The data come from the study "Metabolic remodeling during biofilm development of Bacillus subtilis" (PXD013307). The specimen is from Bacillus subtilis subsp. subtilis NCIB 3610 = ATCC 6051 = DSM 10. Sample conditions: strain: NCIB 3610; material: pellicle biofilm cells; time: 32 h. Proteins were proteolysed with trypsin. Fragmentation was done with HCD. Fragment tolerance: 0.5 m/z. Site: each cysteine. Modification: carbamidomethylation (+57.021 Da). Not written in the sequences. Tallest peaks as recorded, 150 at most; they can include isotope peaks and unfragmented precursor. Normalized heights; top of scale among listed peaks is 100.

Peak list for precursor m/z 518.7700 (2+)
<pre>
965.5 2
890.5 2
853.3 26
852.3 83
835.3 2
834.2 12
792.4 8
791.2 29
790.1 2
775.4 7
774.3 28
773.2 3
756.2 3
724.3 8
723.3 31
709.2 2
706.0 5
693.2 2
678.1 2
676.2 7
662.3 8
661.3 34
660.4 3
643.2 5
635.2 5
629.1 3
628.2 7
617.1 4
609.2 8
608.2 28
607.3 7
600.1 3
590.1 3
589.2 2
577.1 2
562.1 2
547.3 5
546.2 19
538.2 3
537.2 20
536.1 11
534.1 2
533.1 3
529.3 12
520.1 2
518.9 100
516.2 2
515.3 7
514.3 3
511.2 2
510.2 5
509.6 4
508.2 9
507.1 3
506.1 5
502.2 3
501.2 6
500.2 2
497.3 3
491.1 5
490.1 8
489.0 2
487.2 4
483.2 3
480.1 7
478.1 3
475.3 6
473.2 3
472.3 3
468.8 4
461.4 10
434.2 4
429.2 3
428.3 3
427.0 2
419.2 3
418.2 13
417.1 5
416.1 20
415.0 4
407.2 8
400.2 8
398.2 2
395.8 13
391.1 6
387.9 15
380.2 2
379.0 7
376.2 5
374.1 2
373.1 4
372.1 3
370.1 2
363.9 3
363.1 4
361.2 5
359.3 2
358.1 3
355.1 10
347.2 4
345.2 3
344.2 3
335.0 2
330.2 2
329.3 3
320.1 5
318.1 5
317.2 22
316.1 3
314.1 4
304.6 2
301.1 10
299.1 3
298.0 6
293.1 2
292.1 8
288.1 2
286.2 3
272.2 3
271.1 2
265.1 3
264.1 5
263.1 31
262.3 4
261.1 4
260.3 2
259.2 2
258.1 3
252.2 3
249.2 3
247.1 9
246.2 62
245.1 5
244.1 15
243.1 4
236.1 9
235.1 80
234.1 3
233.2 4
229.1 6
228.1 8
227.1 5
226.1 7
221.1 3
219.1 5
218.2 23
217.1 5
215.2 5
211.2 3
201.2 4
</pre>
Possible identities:
  DFIDKGDVK, 99%
Matched intensity: 31%; Bond coverage: 7 of 8; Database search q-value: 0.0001; From protein: Disulfide bond formation protein D (bdbD, O32218); Protein positions: 86-94; Protein's organism: Bacillus subtilis; Precursor neutral mass: 1035.525 Da; Order not shown by the fragments: V8-K9
Labelled peaks:
- 228.1: y2-H2O+
- 235.1: a2+
- 246.2: y2+
- 263.1: b2+
- 358.1: b3-H2O+
- 361.2: y3+
- 376.2: b3+
- 400.2: y4-H2O+
- 418.2: y4+
- 419.2: y4+ isotope
- 461.4: y8++
- 529.3: y5-NH3+
- 546.2: y5+
- 547.3: y5+ isotope
- 661.3: y6+
- 662.3: y6+ isotope
- 676.2: b6+
- 773.2: b7-H2O+
- 774.3: y7+
- 775.4: y7+ isotope
- 791.2: b7+
- 792.4: b7+ isotope